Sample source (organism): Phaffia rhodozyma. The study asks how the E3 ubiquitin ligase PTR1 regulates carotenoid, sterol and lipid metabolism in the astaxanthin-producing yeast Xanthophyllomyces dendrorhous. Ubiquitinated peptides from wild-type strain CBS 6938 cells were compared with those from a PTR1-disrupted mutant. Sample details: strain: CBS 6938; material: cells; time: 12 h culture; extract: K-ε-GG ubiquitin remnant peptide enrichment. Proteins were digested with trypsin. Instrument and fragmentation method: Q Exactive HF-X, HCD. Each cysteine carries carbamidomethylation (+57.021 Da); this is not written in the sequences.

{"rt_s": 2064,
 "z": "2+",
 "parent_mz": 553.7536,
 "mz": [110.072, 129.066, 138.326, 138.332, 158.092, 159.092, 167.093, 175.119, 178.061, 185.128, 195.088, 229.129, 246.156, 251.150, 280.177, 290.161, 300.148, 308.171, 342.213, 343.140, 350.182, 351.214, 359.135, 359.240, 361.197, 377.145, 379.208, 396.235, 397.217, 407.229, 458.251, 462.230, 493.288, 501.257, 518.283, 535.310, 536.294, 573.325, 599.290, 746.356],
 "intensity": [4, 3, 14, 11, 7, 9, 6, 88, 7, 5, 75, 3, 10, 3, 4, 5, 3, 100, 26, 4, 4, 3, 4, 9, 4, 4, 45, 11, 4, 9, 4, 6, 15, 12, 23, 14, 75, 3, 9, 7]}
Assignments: immonium H 110.07, y1-NH3+ 158.09, immonium W 159.09, y1+ 175.12, y5++ 300.15, b3-H2O+ 343.14, y4+ 462.23, y5+ 599.29, y6+ 746.36
Leading candidate: SSWFHSAER, probability 98%
Modified residues: none
Formula: C49H67N15O15
Error: -1.3 ppm
Bonds covered: 4 of 8
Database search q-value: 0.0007
From protein: Serine/threonine-protein phosphatase 2A 56 kDa regulatory subunit (A0A0F7SJ33)
Position in protein: 173-181
Species: Phaffia rhodozyma
Observed mass: 1105.493 Da